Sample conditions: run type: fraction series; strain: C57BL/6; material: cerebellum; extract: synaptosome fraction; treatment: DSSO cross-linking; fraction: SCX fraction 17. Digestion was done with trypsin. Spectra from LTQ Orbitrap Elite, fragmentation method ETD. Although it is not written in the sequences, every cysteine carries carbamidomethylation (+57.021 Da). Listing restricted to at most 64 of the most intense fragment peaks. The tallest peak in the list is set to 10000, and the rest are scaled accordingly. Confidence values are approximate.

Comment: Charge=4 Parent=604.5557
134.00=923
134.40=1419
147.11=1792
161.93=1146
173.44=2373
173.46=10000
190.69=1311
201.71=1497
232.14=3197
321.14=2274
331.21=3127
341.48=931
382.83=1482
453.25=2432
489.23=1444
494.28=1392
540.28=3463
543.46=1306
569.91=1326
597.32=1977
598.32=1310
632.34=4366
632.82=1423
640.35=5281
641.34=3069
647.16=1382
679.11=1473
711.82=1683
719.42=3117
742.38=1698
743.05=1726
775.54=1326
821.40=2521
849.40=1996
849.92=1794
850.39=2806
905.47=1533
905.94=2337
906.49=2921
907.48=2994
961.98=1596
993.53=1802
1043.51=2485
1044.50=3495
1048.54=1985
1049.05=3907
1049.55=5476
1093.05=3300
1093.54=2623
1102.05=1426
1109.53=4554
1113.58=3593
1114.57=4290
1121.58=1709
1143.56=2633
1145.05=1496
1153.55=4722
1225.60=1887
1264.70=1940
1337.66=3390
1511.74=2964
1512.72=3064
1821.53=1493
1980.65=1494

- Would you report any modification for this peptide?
  Negative.

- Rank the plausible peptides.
  SSEEIESAFRALSSEGKPYVTK (99%)

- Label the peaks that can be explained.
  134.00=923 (n/a)
134.40=1419 (n/a)
147.11=1792 (y1)
161.93=1146 (n/a)
173.44=2373 (n/a)
173.46=10000 (n/a)
190.69=1311 (n/a)
201.71=1497 (n/a)
232.14=3197 (z2)
321.14=2274 (c3)
331.21=3127 (z3)
341.48=931 (n/a)
382.83=1482 (n/a)
453.25=2432 (z8^2+)
489.23=1444 (n/a)
494.28=1392 (z4)
540.28=3463 (z10^2+)
543.46=1306 (n/a)
569.91=1326 (n/a)
597.32=1977 (n/a)
598.32=1310 (n/a)
632.34=4366 (z12^2+)
632.82=1423 (n/a)
640.35=5281 (n/a)
641.34=3069 (n/a)
647.16=1382 (n/a)
679.11=1473 (n/a)
711.82=1683 (n/a)
719.42=3117 (z6)
742.38=1698 (z20^3+)
743.05=1726 (n/a)
775.54=1326 (n/a)
821.40=2521 (n/a)
849.40=1996 (c16^2+)
849.92=1794 (n/a)
850.39=2806 (c8)
905.47=1533 (z8)
905.94=2337 (n/a)
906.49=2921 (n/a)
907.48=2994 (n/a)
961.98=1596 (c18^2+)
993.53=1802 (z9+1)
1043.51=2485 (c19^2+)
1044.50=3495 (n/a)
1048.54=1985 (z19^2+)
1049.05=3907 (z19^2+ iso1)
1049.55=5476 (z19^2+ iso2)
1093.05=3300 (c20^2+)
1093.54=2623 (n/a)
1102.05=1426 (n/a)
1109.53=4554 (n/a)
1113.58=3593 (n/a)
1114.57=4290 (n/a)
1121.58=1709 (n/a)
1143.56=2633 (c21^2+)
1145.05=1496 (n/a)
1153.55=4722 (c10)
1225.60=1887 (n/a)
1264.70=1940 (n/a)
1337.66=3390 (c12)
1511.74=2964 (c14)
1512.72=3064 (n/a)
1821.53=1493 (n/a)
1980.65=1494 (n/a)

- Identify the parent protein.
  Spectrin alpha chain, non-erythrocytic 1 (Sptan1, P16546), residues 2405 to 2426.

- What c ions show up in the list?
  c3, c8, c10, c12, c14, c16, c18, c19, c20 and c21.